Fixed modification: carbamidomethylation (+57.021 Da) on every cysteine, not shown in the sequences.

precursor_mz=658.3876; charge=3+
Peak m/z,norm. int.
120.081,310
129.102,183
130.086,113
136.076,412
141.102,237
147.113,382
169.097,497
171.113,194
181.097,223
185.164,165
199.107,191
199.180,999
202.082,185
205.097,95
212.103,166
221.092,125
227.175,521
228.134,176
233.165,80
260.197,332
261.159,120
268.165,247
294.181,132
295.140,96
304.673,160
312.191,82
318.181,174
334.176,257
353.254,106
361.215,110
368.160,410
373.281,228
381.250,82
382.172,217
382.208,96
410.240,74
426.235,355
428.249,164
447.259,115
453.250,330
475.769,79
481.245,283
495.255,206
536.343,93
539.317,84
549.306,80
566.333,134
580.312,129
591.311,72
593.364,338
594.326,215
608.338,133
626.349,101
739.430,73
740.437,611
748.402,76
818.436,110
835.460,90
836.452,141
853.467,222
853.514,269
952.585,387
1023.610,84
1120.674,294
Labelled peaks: 147.113 y1, 260.197 y2, 373.281 y3, 536.343 y4, 593.364 y5, 740.437 y6, 853.514 y7, 952.585 y8, 1120.674 y10, 227.175 b2, 428.249 b4, 626.349 b6, 739.430 b7, 129.102 y1-H2O, 130.086 y1-NH3, 410.240 b4-H2O, 608.338 b6-H2O, 835.460 b8-H2O, 836.452 b8-NH3, 199.180 a2, 141.102 internal-PA-CO, 169.097 internal-PA, 171.113 internal-AV, 181.097 internal-PT-H2O, 199.107 internal-PT, 202.082 internal-SN, 205.097 internal-FG, 212.103 internal-NP, 221.092 internal-GY, 228.134 internal-LN, 233.165 internal-IF-CO, 261.159 internal-IF, 268.165 internal-PAV, 294.181 internal-PTL-H2O, 312.191 internal-PTL, 318.181 internal-IFG, 334.176 internal-GYL, 368.160 internal-FGY, 381.250 internal-PAVI, 382.208 internal-NPAV, 426.235 internal-NPTL, 447.259 internal-GYLL, 481.245 internal-IFGY, 594.326 internal-PTLNPA, 120.081 imm F, 136.076 imm Y
Candidate: IISNPTLNPAVIFGYLLK
Chance of being right: 0.99
Calculated mass: 1972.1397 Da; Share of listed intensity explained: 82%; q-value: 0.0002

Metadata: Sample species: Synechococcus elongatus PCC 7942 = FACHB-805. The sample: strain: PCC 7942; material: isolated thylakoid membranes; genotype: wild type; medium: BG11; treatment: growth light (40 µmol photons m-2 s-1); time: 14 days. Proteolysis: trypsin. Tandem mass spectra were obtained on Q Exactive.